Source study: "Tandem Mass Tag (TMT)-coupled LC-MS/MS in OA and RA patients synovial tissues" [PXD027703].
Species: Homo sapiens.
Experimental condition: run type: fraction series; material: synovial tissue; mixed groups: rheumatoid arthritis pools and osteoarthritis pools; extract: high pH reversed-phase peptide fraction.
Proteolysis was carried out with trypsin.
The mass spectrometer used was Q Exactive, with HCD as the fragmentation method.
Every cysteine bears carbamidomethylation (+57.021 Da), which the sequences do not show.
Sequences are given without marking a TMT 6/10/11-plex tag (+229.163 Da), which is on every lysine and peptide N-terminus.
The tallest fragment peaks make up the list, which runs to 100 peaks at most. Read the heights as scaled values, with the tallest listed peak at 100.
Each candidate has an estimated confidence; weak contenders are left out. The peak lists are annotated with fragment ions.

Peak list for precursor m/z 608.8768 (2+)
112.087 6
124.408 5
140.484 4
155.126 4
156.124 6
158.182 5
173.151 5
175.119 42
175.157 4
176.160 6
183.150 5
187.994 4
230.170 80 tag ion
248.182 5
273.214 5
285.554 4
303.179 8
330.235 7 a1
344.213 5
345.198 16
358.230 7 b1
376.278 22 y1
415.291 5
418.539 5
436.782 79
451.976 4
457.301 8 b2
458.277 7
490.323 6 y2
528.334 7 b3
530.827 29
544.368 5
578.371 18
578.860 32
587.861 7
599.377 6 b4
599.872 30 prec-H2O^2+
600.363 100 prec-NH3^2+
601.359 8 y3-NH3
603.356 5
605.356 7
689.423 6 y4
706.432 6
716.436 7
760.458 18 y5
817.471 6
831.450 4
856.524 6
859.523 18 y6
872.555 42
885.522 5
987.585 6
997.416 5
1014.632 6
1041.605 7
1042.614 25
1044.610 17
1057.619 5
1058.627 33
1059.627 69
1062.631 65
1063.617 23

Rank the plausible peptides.
* QVAAQNK [0.98]

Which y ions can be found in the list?
y1, y2, y4, y5 and y6.

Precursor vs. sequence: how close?
Taking 608.8743 as the calculated m/z, the error equals +4.0 ppm.

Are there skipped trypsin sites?
None.

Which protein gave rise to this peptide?
2'-5'-oligoadenylate synthase 3 (OAS3, Q9Y6K5), residues 611 to 617.